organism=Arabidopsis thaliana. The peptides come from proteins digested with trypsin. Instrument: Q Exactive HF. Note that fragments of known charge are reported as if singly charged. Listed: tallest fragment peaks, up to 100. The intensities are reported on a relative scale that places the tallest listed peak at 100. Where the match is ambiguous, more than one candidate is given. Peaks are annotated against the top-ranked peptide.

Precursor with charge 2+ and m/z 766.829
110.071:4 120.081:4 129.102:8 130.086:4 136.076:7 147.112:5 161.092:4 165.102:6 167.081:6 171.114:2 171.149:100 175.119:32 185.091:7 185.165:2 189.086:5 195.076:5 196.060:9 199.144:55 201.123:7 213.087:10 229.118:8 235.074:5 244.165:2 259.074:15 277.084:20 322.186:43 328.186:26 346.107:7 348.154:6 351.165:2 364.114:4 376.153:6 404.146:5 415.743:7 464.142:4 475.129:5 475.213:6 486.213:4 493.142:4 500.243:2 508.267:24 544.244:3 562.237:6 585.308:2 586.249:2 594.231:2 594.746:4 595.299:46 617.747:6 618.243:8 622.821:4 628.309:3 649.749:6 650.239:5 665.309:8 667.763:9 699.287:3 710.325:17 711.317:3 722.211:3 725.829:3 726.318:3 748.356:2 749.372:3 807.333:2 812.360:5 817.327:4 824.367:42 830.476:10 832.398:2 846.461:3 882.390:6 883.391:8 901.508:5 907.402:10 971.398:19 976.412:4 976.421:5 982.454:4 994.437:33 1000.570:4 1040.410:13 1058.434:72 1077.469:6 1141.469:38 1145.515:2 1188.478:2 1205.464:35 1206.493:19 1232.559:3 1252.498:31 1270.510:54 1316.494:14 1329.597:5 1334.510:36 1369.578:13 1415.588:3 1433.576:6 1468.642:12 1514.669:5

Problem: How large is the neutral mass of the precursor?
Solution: The m/z less the proton mass (1.00728), all multiplied by 2, is 1531.643 Da.

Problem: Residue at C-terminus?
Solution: R = arginine.

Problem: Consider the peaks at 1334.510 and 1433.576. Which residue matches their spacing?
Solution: Taking the difference yields 99.066, in agreement with valine (V), residue mass 99.068.

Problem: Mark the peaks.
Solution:
y1 +R 175.119
y2 +F 322.186
y3 +W 508.267
y4 +S 595.299
y5 +D 710.325
y6 +N 824.367
y7 +M[+15.9949] 971.398
y8 +S 1058.434
y9 +M[+15.9949] 1205.464
y10 +E 1334.510
y10^2+ 667.763
y11 +V 1433.576
b2 +VV 199.144
b3 +E 328.186
y6-NH3 807.333
y7-CH4SO 907.402
y8-CH4SO 994.437
y9-CH4SO 1141.469
y9-H2O^2+ 594.231
y10-CH4SO 1270.510
y10-H2O 1316.494
y11-CH4SO 1369.578
b5-H2O 544.244
a2 171.149
internal VE-CO 201.123
internal VE 229.118
internal M[+15.9949]S 235.074
internal EM[+15.9949]-H2O 259.074
internal EM[+15.9949] 277.084
internal EM[+15.9949]S-H2O 346.107
internal EM[+15.9949]S 364.114
internal VEM[+15.9949] 376.153
internal SM[+15.9949]ND 464.142
F immonium 120.081

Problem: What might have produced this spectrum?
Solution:
1. VVEM[+15.9949]SM[+15.9949]NDSWFR, probability 0.99

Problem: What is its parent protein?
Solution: Agmatine deiminase (AIH, Q8GWW7), residues 82 to 93 (not unique: other genes encoding it, 3).

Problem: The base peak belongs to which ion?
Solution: What appears at m/z 171.149 is a2, namely the first 2 residues (VV), charge 1+, minus CO.